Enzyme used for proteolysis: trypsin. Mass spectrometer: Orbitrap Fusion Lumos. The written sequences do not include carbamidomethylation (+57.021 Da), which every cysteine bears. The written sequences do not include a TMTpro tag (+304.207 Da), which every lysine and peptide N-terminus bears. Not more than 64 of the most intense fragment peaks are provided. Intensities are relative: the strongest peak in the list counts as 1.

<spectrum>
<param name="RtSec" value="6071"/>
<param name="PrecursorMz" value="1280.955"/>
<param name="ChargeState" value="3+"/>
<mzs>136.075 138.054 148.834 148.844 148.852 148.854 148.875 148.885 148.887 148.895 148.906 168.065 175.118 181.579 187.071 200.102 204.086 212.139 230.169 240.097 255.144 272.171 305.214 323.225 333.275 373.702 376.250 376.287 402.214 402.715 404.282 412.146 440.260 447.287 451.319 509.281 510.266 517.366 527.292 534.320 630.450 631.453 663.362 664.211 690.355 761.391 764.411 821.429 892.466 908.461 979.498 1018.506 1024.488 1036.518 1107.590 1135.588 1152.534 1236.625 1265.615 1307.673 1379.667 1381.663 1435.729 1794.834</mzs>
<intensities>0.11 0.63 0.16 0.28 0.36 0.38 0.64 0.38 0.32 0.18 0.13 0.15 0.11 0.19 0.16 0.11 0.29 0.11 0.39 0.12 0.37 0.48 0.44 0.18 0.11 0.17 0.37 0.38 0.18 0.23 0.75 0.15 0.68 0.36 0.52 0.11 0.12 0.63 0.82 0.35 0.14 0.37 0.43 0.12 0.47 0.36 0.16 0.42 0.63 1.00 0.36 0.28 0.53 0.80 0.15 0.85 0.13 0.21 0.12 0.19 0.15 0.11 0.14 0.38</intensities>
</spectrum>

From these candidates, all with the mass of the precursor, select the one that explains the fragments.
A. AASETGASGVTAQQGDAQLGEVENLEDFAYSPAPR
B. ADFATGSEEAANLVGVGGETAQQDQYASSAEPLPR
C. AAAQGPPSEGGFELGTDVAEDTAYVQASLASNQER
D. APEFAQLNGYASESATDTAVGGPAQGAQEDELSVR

A, which is AASETGASGVTAQQGDAQLGEVENLEDFAYSPAPR. Tally of matched b and y ions: 23 for A, 4 for B, 3 for C and 3 for D.

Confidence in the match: secure
Labelled peaks: y1 = 175.118 | y2 = 272.171 | y4 = 440.260 | y5 = 527.292 | y6 = 690.355 | y7 = 761.391 | y8 = 908.461 | y10 = 1152.534 | y11 = 1265.615 | y12 = 1379.667 | b1 = 376.250 | b2 = 447.287 | b3 = 534.320 | b4 = 663.362 | b5 = 764.411 | b6 = 821.429 | b7 = 892.466 | b8 = 979.498 | b9 = 1036.518 | b10 = 1135.588 | b11 = 1236.625 | b12 = 1307.673 | b13 = 1435.729 | y2-NH3 = 255.144 | y5-H2O = 509.281 | y5-NH3 = 510.266 | b9-H2O = 1018.506 | a10 = 1107.590 | DA internal = 187.071 | AQ internal = 200.102 | immonium Y = 136.075 | whole tag = 305.214